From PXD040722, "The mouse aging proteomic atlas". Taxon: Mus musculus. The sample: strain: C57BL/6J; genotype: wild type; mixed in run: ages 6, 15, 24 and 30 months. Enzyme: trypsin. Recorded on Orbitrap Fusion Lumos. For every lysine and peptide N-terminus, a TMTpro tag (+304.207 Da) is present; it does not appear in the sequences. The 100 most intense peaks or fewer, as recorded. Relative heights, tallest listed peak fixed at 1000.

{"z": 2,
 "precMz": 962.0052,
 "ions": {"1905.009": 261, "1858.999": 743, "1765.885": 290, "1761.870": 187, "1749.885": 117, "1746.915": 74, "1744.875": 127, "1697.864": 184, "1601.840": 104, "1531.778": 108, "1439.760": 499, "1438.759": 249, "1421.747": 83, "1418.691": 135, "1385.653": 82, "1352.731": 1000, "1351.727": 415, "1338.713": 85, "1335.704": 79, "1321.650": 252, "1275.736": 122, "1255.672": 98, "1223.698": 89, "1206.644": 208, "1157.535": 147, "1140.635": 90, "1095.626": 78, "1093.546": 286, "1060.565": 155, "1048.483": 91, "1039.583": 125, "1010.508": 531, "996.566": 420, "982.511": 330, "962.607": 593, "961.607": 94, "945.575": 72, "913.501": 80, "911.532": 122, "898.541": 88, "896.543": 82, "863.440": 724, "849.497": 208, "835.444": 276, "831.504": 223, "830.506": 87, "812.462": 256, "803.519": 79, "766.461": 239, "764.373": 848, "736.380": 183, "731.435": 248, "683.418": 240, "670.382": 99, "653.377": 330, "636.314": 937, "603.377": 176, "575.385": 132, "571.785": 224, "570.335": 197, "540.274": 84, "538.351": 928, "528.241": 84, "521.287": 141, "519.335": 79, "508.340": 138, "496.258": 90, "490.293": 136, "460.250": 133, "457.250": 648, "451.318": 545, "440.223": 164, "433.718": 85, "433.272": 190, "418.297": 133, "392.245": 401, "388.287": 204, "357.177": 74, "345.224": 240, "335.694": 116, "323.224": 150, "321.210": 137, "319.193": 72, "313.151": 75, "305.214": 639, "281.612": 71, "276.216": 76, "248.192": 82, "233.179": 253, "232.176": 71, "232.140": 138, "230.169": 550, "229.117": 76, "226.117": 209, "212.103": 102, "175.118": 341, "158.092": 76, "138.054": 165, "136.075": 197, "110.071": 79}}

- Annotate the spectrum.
  y(1) +K at 451.318 | y(2) +S at 538.351 | y(3) +D at 653.377 | y(4) +I at 766.461 | y(5) +M[+15.9949] at 913.501 | y(5)^2 at 457.250 | y(6) +F at 1060.565 | b(1) +S at 392.245 | b(2) +E at 521.287 | b(3) +D at 636.314 | b(4) +Q at 764.373 | b(5) +V at 863.440 | b(6) +F at 1010.508 | b(7) +M[+15.9949] at 1157.535 | b(9) +ID at 1385.653 | y(5)-CH4SO at 849.497 | y(6)-CH4SO at 996.566 | y(7)-CH4SO at 1095.626 | y(8)-CH4SO at 1223.698 | y(9)-CH4SO at 1338.713 | b(7)-CH4SO at 1093.546 | b(9)-CH4SO at 1321.650 | a(4) at 736.380 | a(5) at 835.444 | a(6) at 982.511 | cleaved tag at 305.214

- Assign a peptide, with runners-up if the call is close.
  SEDQVFM[+15.9949]IDSK
Estimated confidence: 99%
Could also be: n/a